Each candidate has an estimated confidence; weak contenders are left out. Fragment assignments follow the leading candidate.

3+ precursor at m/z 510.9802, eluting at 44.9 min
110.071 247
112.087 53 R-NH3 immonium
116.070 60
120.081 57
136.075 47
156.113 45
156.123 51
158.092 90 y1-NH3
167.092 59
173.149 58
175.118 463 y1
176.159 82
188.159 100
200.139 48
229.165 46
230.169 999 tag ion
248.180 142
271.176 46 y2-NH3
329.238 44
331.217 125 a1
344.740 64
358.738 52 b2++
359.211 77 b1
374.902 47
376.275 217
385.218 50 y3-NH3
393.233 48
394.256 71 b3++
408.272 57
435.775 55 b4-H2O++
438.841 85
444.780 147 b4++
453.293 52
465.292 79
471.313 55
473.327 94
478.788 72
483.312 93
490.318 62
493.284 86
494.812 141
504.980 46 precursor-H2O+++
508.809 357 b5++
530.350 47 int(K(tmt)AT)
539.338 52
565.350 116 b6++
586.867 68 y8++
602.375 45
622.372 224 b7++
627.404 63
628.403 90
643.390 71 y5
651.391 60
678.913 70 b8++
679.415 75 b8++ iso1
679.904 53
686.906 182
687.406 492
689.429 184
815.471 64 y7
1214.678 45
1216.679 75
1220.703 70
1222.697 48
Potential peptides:
* (tmt)-EK(tmt)ATQINIR - 0.99
Formula: C61[13C]8H121N17[15N]2O19 | Monoisotopic mass: 1529.9295 Da | Share of listed intensity explained: 47% | Backbone bonds with an ion: 8 of 8 | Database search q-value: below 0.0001 | Source protein: Chromosome-associated kinesin KIF4 (Kif4, P33174) | Residues: 157-165 | Neutral mass: 1529.919 Da

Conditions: Sample source (organism): Mus musculus. The proteins were cleaved with trypsin. Instrument: Q Exactive Plus (fragmentation by HCD).